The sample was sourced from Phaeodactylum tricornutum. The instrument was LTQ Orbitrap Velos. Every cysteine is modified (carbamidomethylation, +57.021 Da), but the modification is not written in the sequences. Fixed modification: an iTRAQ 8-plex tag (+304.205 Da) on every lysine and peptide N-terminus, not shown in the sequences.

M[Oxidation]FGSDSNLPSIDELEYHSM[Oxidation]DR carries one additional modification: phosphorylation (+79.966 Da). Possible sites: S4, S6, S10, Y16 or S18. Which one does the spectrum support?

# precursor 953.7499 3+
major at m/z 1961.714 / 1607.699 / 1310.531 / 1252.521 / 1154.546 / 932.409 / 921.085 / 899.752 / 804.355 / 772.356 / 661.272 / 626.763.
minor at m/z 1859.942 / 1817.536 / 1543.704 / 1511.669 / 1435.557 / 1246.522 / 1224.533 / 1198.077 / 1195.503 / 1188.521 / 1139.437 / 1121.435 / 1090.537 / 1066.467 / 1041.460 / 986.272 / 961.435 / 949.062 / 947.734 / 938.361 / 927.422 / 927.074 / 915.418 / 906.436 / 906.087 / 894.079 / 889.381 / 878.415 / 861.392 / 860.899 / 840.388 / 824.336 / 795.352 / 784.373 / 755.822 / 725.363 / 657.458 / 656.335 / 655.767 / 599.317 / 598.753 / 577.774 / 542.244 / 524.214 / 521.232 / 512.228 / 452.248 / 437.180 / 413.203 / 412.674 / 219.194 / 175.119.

The assignment to S4 agrees with b5 at 938.361 and y16^2+ at 961.435, while the assignment to S6 does not. A modification at S4 accounts for y13^2+ at 804.355, b8 at 1252.521 and y13 at 1607.699, whereas one at S10 does not. The assignment to S4 agrees with y13^2+ at 804.355, b8 at 1252.521 and y13 at 1607.699, while the assignment to Y16 does not. The modification is placed on S4, which gives M[Oxidation]FGS[Phospho]DSNLPSIDELEYHSM[Oxidation]DR.

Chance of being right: 0.99
Fragment annotation: y1 (175.119), y6^2+ (412.674), internal PSID (413.203), y3 (437.180), b1 (452.248), y4 (524.214), internal PSIDE (542.244), b2 (599.317), y10^2+ (655.767), b3 (656.335), y5 (661.272), b4-98 (725.363), y12^2+ (755.822), y13-64^2+ (772.356), y13-18^2+ (795.352), y13^2+ (804.355), y6 (824.336), b5-98 (840.388), y14^2+ (860.899), y14^2+ 13C (861.392), y7-64 (889.381), p-98^3+ (921.085), b6-98 (927.422), p-64^3+ (932.409), b5 (938.361), p-18^3+ (947.734), y16^2+ (961.435), b7-98 (1041.460), y8 (1066.467), b7-18 (1121.435), b7 (1139.437), b8-98 (1154.546), b8-64 (1188.521), y9 (1195.503), a8 (1224.533), y10-64 (1246.522), b8 (1252.521), y10 (1310.531), y13-64 (1543.704), y13 (1607.699)